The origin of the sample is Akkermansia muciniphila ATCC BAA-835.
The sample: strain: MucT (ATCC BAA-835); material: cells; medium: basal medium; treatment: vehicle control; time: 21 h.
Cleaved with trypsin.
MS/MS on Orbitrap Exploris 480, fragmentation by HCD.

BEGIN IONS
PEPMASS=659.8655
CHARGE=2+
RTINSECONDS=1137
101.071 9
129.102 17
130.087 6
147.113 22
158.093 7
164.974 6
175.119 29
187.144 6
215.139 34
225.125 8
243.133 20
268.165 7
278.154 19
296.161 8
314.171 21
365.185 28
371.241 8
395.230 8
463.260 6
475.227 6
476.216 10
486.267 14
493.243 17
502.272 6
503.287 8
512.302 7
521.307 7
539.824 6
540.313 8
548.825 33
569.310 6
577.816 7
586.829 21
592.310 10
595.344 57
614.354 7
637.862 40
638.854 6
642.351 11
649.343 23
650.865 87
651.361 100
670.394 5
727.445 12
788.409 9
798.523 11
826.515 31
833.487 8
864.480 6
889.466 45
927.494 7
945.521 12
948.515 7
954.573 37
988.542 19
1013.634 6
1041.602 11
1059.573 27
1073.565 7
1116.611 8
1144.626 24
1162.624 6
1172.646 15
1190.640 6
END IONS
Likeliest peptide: ELAVTRFQQAR [very strong]
Molecular formula: C57H95N19O17
Calculated mass: 1317.7153 Da
Precursor error: +0.8 ppm
Backbone bonds with an ion: 8 of 10
Source protein: DUF883 domain-containing protein (Amuc_0162, B2ULW2)
Peaks accounted for: 101.071 [imm. Q], 158.093 [y1-NH3], 175.119 [y1], 215.139 [a2], 225.125 [b2-H2O], 243.133 [b2], 296.161 [b3-H2O], 314.171 [b3], 395.230 [b4-H2O], 475.227 [FQQA internal], 502.272 [y4], 503.287 [y8++], 586.829 [y10-NH3++], 595.344 [y10++], 649.343 [y5], 650.865 [precursor-H2O++], 651.361 [precursor-NH3++], 670.394 [b6], 788.409 [y6-NH3], 889.466 [y7-NH3], 927.494 [b8-H2O], 945.521 [b8], 988.542 [y8-NH3], 1059.573 [y9-NH3], 1073.565 [b9], 1116.611 [a10], 1144.626 [b10], 1172.646 [y10-NH3]
Looks chimeric with: TLRDKLVQSMK, charge 2, m/z 659.88; its peaks: 147.113 [y1], 278.154 [y2], 365.185 [y3], 371.241 [b3], 486.267 [b4], 493.243 [y4], 592.310 [y5], 727.445 [b6], 826.515 [b7], 833.487 [y7], 948.515 [y8], 954.573 [b8], 1041.602 [b9]